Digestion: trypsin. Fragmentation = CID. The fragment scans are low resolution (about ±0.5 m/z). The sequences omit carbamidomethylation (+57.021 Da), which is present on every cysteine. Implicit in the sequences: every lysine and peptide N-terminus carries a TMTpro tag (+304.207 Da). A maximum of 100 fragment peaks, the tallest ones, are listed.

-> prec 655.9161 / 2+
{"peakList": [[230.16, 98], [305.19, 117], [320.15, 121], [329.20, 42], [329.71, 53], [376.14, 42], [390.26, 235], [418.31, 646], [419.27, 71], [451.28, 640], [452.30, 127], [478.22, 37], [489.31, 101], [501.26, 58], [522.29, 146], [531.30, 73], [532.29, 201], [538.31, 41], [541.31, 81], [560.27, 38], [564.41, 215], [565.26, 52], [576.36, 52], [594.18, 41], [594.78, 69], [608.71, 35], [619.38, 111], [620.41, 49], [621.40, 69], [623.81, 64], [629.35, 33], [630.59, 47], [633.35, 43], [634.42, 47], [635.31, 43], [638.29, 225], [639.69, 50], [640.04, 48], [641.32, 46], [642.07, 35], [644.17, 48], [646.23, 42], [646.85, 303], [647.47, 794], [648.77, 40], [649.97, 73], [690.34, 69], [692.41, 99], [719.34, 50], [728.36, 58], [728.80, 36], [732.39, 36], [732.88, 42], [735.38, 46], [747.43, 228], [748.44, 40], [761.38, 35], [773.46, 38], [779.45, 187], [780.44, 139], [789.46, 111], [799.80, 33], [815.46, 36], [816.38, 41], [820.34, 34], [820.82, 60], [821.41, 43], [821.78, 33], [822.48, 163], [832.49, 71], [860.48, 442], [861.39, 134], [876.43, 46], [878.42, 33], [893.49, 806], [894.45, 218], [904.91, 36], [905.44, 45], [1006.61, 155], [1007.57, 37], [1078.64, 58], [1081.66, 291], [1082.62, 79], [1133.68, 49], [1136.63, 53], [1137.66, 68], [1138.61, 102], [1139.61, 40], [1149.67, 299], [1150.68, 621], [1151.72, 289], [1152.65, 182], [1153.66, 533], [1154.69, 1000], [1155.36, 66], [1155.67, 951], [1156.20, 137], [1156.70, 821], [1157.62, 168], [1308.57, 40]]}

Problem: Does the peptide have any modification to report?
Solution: No.

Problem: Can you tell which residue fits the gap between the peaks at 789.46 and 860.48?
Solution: Here the gap is 71.02, a match for alanine (A) with its residue mass of 71.04.

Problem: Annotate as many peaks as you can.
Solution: 390.26 [a1] | 418.31 [b1] | 419.27 [b1 13C] | 451.28 [y1] | 452.30 [y1 13C] | 489.31 [b2] | 522.29 [y2] | 576.36 [b3] | 621.40 [y3] | 646.85 [p-H2O^2] | 690.34 [b4] | 735.38 [y4] | 789.46 [b5] | 822.48 [y5] | 832.49 [a6] | 860.48 [b6] | 861.39 [b6 13C] | 893.49 [y6] | 894.45 [y6 13C]

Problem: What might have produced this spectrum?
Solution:
* LASNVAK, confident

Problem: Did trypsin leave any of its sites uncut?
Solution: No missed sites.